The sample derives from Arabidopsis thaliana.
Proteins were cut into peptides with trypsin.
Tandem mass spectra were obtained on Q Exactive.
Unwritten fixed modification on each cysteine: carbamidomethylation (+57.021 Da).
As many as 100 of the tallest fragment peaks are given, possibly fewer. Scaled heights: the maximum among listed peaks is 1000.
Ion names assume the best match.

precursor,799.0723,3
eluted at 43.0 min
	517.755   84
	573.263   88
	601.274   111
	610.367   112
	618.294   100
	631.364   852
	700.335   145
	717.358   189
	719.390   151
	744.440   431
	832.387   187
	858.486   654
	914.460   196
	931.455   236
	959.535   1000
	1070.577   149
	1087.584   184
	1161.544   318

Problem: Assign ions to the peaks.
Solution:
618.29,b6
631.36,y5
700.34,b7-NH3
717.36,b7
744.44,y6
832.39,b8
858.49,y7
931.46,b9
959.54,y8
1070.58,y9-NH3
1087.58,y9
1161.54,b11

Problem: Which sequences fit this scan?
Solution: FDGALNVDVTEFQTNLVPYPR
Certainty: secure, 99%

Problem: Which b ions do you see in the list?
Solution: b6, b7, b8, b9 and b11.